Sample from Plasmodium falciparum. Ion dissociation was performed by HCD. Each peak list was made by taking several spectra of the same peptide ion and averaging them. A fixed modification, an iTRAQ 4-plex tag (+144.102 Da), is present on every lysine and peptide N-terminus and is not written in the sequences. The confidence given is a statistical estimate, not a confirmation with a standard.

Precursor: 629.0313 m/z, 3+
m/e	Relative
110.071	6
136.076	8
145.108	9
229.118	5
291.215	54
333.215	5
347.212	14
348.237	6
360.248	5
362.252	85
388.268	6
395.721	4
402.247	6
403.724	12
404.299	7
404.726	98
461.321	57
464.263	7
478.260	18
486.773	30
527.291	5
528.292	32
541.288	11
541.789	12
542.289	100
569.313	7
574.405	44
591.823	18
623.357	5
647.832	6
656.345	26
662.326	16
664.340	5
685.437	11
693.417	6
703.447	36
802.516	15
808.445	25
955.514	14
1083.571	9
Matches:
1. KFEDFQVELVAK (near certain)
Modifications: only the fixed ones; Bonds covered: 9 of 11
Marked peaks: 145.108 whole tag; 229.118 internal VE; 291.215 y1; 347.212 b3^2+; 362.252 y2; 395.721 b4-H2O^2+; 404.726 b4^2+; 461.321 y3; 478.260 b5^2+; 542.289 b6^2+; 574.405 y4; 591.823 b7^2+; 623.357 parent-NH3^3+; 647.832 b8-NH3^2+; 656.345 b8^2+; 685.437 y5-H2O; 693.417 b3; 703.447 y5; 802.516 y6; 808.445 b4; 955.514 b5; 1083.571 b6